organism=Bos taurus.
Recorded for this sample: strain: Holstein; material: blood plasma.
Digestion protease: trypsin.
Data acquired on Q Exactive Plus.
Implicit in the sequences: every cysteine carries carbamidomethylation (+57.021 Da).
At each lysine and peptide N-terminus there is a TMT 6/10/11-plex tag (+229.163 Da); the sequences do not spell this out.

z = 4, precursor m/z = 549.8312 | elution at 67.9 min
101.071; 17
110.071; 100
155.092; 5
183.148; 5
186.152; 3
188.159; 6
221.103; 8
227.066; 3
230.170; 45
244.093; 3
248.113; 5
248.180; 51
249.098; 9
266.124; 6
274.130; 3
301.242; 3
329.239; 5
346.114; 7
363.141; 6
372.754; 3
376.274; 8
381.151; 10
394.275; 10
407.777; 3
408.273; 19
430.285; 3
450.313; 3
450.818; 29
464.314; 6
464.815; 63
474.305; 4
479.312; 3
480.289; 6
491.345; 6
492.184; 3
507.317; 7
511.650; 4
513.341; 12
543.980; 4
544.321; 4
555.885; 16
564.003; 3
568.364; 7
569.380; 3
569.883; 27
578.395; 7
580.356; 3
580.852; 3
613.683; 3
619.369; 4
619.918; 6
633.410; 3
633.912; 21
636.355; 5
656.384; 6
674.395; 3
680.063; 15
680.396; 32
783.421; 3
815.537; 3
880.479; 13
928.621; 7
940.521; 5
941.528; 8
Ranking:
  GKWEKPFEMK, strong
PTMs: only the fixed ones
Formula: C92[13C]16H170N18[15N]4O23S
Precursor mass error: +0.4 ppm
Share of listed intensity explained: 13%
Backbone bonds with an ion: 6 of 9
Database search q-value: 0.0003
Source protein: Alpha-1-antiproteinase (SERPINA1, P34955)
Protein positions: 214-223
Measured neutral mass: 2195.296 Da
Residues whose order the peaks leave open: G1-E4
Peak labels: cleaved tag 230.170, y5 880.479, y1 376.274, y2 507.317, b4(2+) 480.289, y3 636.355, y6(2+) 619.369, y4 783.421, b8(3+) 564.003